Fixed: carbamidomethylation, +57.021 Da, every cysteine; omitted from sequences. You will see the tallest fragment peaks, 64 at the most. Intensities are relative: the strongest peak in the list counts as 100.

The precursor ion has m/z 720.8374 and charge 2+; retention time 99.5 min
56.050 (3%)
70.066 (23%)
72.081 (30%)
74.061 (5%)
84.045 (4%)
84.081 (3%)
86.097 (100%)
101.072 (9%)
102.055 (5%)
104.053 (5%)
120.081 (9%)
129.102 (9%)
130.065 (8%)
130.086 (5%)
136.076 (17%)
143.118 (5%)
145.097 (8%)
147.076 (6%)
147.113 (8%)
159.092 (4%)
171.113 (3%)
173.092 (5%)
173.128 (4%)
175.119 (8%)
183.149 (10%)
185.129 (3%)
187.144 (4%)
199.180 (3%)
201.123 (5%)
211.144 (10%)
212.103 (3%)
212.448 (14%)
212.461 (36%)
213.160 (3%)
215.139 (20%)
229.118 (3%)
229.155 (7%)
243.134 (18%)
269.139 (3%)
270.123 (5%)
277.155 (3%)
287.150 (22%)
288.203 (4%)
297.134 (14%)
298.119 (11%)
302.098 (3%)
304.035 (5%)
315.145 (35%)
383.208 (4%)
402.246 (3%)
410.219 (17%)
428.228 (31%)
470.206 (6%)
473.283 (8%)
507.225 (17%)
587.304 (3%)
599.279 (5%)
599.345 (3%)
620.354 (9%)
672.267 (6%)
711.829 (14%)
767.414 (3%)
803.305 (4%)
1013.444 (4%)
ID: QWLPLMSDCYK - very strong, 99%
PTMs: only the fixed ones; Monoisotopic mass: 1439.6577 Da; Precursor mass error: +1.7 ppm; Intensity explained: 59%; Bond coverage: 6 of 10; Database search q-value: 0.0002; Residues whose order the peaks leave open: Q1-W2, P4-L5, S7-D8, C9-Y10
Peaks accounted for:
m/z 147.11: y1
m/z 470.21: y3
m/z 672.27: y5
m/z 803.31: y6
m/z 1013.44: y8
m/z 507.23: y8(2+)
m/z 315.15: b2
m/z 428.23: b3
m/z 129.10: y1-18
m/z 130.09: y1-17
m/z 297.13: b2-18
m/z 298.12: b2-17
m/z 410.22: b3-18
m/z 620.35: b5-18
m/z 101.07: a1
m/z 287.15: a2
m/z 711.83: p-18(2+)
m/z 183.15: internal LP-28
m/z 211.14: internal LP
m/z 70.07: immonium P
m/z 84.05: immonium Q-17
m/z 84.08: immonium K-17
m/z 86.10: immonium L/I
m/z 104.05: immonium M
m/z 136.08: immonium Y
m/z 159.09: immonium W

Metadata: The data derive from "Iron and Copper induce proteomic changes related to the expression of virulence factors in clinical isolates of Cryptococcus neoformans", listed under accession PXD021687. Sample source (organism): Cryptococcus neoformans VNI. Conditions of this sample: strain: clinical isolate 2807 (VNI); material: cytoplasmic protein extract of yeast cells; medium: minimal medium. Enzyme: trypsin. Instrument: Q Exactive HF.